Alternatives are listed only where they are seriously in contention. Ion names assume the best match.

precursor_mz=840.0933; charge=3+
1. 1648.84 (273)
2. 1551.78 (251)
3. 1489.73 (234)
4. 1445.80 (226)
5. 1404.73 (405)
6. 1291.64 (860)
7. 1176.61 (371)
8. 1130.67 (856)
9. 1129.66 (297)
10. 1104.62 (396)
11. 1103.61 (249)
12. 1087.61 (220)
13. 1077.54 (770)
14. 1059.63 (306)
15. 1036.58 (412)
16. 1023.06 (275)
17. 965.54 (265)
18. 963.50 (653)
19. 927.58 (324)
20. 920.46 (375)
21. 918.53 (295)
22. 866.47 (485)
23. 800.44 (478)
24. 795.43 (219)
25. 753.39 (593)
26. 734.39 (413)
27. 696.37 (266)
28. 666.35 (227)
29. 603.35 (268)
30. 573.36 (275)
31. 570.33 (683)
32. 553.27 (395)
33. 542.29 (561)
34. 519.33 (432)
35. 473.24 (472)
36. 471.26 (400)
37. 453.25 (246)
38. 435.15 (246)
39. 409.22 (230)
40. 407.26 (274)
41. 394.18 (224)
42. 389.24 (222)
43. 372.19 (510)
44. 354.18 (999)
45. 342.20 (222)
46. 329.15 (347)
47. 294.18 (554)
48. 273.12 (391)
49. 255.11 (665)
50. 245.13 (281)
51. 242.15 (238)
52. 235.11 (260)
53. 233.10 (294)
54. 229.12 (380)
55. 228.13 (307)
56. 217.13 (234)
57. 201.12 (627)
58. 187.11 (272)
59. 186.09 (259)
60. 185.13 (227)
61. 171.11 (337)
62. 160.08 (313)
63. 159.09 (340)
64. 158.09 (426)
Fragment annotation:
| m/z | ion |
|---|---|
| 294.18 | y2 +FK |
| 407.26 | y3 +L |
| 570.33 | y4 +Y |
| 800.44 | y6 +MV |
| 963.50 | y7 +Y |
| 1077.54 | y8 +N |
| 1176.61 | y9 +V |
| 1291.64 | y10 +D |
| 1404.73 | y11 +I |
| 1551.78 | y12 +F |
| 1648.84 | y13 +P |
| 186.09 | b2 +(cam)-GA |
| 273.12 | b3 +S |
| 372.19 | b4 +V |
| 471.26 | b5 +V |
| 542.29 | b6 +A |
| 255.11 | b3-H2O |
| 354.18 | b4-H2O |
| 453.25 | b5-H2O |
| 158.09 | a2 |
| 245.13 | a3 |
| 171.11 | int VA |
| 187.11 | int SV |
| 201.12 | int ID-CO |
| 229.12 | int ID |
| 329.15 | int VND |
| 394.18 | int YMV |
| 473.24 | int DPFI |
Match: (cam)-GASVVAVNDPFIDVNYMVYLFK (0.75)
Precursor neutral mass: 2517.258 Da

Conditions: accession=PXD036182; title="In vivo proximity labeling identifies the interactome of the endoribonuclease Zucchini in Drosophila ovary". The material is from Drosophila melanogaster. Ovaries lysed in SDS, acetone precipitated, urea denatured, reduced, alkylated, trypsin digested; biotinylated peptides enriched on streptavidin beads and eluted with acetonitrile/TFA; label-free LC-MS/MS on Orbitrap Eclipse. Recorded for this sample: material: ovary; genotype: transgenic Zucchini-TurboID; treatment: bait: Zucchini-TurboID; extract: streptavidin-enriched biotinylated peptides. The sample was digested using trypsin. Fragmentation by HCD; spectra measured on Orbitrap Eclipse.